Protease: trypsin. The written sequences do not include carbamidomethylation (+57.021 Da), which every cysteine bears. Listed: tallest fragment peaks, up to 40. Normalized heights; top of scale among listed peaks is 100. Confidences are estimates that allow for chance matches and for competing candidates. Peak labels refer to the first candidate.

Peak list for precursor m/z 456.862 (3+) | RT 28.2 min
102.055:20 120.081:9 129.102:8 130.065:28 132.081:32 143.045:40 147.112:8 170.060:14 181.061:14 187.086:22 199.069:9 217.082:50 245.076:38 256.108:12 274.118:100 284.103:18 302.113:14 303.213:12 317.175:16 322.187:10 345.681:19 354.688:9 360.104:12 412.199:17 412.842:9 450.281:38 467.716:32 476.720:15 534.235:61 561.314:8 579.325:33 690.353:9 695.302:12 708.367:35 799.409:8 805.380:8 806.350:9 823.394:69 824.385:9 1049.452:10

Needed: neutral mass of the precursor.
Subtract 1.00728 from the m/z and multiply the result by 3: 1367.564 Da.

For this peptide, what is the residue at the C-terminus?
Lysine (K)

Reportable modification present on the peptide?
No reportable modification.

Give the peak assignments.
y1 (147.11), y2 (303.21), y3 (450.28), y4 (579.33), y5 (708.37), y5(2+) (354.69), y6 (823.39), y6(2+) (412.20), y7(2+) (476.72), y8(2+) (534.24), b2 (302.11), y1-H2O (129.10), y4-H2O (561.31), y5-H2O (690.35), y5-H2O(2+) (345.68), y6-H2O (805.38), y7-H2O(2+) (467.72), y8-H2O (1049.45), b2-H2O (284.10), a2 (274.12), internal DE-CO (217.08), internal DE (245.08), internal DED (360.10), E immonium (102.06), F immonium (120.08)

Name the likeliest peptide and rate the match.
DWDEDEEFRK
Conf.: high

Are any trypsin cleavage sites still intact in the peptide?
The count is 1, after R9.

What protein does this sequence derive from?
Glycosyltransferase family 28 N-terminal domain-containing protein (SMACR_05173, A0A8S8ZVY4), residues 1360 to 1369.

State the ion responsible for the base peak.
m/z 274.118 = a2; the first 2 residues (DW), charge 1+, minus CO.